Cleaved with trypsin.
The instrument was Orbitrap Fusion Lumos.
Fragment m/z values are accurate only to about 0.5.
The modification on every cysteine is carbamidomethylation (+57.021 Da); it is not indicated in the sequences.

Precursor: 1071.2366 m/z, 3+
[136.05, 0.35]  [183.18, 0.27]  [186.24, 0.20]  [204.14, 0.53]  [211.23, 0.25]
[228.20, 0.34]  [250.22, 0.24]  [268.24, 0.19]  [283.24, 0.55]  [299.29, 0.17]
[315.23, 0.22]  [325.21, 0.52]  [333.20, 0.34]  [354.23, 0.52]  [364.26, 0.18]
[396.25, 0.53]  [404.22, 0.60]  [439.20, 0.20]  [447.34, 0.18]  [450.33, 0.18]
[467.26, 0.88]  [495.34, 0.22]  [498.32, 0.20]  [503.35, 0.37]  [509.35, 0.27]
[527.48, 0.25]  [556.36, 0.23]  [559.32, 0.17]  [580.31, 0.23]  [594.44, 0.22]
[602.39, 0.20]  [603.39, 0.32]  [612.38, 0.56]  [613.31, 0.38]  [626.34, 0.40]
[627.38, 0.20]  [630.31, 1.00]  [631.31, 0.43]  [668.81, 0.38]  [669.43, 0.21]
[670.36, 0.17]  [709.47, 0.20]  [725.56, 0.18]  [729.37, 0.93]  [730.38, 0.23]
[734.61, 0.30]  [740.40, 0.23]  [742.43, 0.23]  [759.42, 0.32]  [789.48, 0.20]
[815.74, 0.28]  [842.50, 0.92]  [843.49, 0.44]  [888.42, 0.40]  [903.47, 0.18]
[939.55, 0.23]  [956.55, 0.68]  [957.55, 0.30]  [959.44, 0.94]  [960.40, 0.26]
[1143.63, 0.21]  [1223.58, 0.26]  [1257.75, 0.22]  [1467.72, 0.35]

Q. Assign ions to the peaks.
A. y2 = 204.14 | y3 = 333.20 | y4 = 404.22 | y5 = 503.35 | y6 = 631.31 | y7 = 759.42 | y8 = 888.42 | y9 = 959.44 | y11 = 1143.63 | y12 = 1257.75 | y14 = 1467.72 | y14++ = 734.61 | y15++ = 815.74 | b3 = 283.24 | b4 = 354.23 | b5 = 467.26 | b6 = 630.31 | b7 = 729.37 | b8 = 842.50 | b9 = 956.55 | b10++ = 527.48 | y3-H2O = 315.23 | y7-NH3 = 742.43 | b5-NH3 = 450.33 | b9-NH3 = 939.55 | b12-H2O = 1223.58 | Imm-Y = 136.05 | b7 M+1 = 730.38 | b8 M+1 = 843.49 | b9 M+1 = 957.55 | y9 M+1 = 960.40

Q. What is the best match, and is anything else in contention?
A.
  PGQALYVINPSTLVQYPLNAIAEQQVAEGK, probability 99%

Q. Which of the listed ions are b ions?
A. b3, b4, b5, b6, b7, b8, b9 and b10.